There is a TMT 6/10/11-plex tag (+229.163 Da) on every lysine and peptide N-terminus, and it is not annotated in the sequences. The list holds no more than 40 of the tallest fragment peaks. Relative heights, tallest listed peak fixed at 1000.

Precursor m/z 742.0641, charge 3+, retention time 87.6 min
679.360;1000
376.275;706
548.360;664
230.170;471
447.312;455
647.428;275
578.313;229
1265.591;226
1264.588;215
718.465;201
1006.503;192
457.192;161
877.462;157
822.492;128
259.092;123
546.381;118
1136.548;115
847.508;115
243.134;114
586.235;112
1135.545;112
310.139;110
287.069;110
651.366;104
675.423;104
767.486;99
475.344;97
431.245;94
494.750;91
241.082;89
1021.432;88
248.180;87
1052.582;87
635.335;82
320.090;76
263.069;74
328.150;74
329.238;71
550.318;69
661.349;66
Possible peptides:
1) SNFTPTEEELEAVTAK, 0.99
PTMs: only the fixed ones
Calculated mass: 2223.1676 Da
Error: +1.3 ppm
Bonds covered: 13 of 15
Taxon: Drosophila melanogaster
Order not shown by the fragments: S1-N2, P5-T6
Marked peaks:
m/z 230.170: whole tag
m/z 241.082: int EE-H2O
m/z 243.134: int EL
m/z 259.092: int EE
m/z 310.139: int PTE-H2O
m/z 328.150: int PTE
m/z 376.275: y1
m/z 431.245: b2
m/z 447.312: y2
m/z 457.192: int PTEE
m/z 548.360: y3
m/z 550.318: a3
m/z 578.313: b3
m/z 586.235: int PTEEE
m/z 647.428: y4
m/z 651.366: a4
m/z 661.349: b4-H2O
m/z 679.360: b4
m/z 718.465: y5
m/z 847.508: y6
m/z 877.462: b6
m/z 1006.503: b7
m/z 1135.545: b8
m/z 1136.548: b8 13C
m/z 1264.588: b9
m/z 1265.591: b9 13C

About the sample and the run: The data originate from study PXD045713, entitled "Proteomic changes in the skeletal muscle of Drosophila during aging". The origin of the sample is Drosophila melanogaster. Sample conditions: run type: fraction series; strain: w1118; material: thorax (skeletal muscle), male; mixed conditions: age 1 week and 8 weeks; fraction: 8. Proteins were digested with trypsin. Tandem mass spectra were obtained on Orbitrap Fusion by means of HCD fragmentation.